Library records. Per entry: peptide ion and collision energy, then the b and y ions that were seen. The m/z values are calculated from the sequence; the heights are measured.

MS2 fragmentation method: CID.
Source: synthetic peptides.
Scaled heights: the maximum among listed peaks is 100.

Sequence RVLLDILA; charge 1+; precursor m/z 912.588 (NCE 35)
369.261;1 "b3"
482.345;6 "b4"
597.372;100 "b5"
710.456;8 "b6"
823.540;12 "b7"

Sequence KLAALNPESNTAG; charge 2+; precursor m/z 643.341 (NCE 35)
242.186;1 "b2"
248.124;1 "y3"
313.223;5 "b3"
354.724;1 "b7^2"
362.167;1 "y4"
384.261;6 "b4"
419.245;1 "b8^2"
449.199;2 "y5"
462.761;1 "b9^2"
497.345;37 "b5"
519.783;3 "b10^2"
570.306;56 "b11^2"
578.242;6 "y6"
605.825;100 "b12^2"
611.388;53 "b6"
675.294;35 "y7"
708.440;1 "b7"
789.337;18 "y8"
837.483;9 "b8"
902.421;3 "y9"
924.515;4 "b9"
973.458;8 "y10"
1038.558;6 "b10"
1044.496;4 "y11"
1139.605;6 "b11"

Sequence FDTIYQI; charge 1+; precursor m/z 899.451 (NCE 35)
364.150;4 "b3"
423.224;23 "y3"
477.234;9 "b4"
536.308;4 "y4"
637.356;9 "y5"
640.298;43 "b5"
752.383;7 "y6"
768.356;100 "b6"

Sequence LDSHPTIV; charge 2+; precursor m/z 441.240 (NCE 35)
227.108;2 "b4^2"
229.118;13 "b2"
231.170;6 "y2"
326.158;4 "b6^2"
327.184;2 "y6^2"
382.701;27 "b7^2"
384.698;1 "y7^2"
429.271;23 "y4"
453.209;14 "b4"
651.310;18 "b6"
653.362;23 "y6"
764.394;100 "b7"
768.389;7 "y7"

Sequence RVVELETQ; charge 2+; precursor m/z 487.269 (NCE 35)
147.076;16 "y1"
248.124;67 "y2"
256.177;3 "b2"
355.245;19 "b3"
363.711;1 "b6^2"
377.167;25 "y3"
414.235;13 "b7^2"
597.372;51 "b5"
619.293;11 "y5"
718.362;2 "y6"
726.414;100 "b6"
827.462;72 "b7"

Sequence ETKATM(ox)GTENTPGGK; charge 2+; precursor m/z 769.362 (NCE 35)
358.208;39 "y4"
359.193;6 "b3"
368.171;3 "b7^2"
402.198;8 "y8^2"
430.230;8 "b4"
459.256;28 "y5"
531.277;6 "b5"
540.237;6 "b10^2"
573.299;19 "y6"
590.269;6 "y12^2"
654.317;28 "y13^2"
678.313;19 "b6"
696.309;22 "b14^2"
702.342;17 "y7"
704.840;100 "y14^2"
735.334;6 "b7"
803.389;6 "y8"
860.411;36 "y9"
965.424;17 "b9"
1007.446;36 "y10"
1079.467;3 "b10"
1108.494;36 "y11"
1179.531;42 "y12"
1180.515;42 "b11"
1334.589;6 "b13"
1391.611;6 "b14"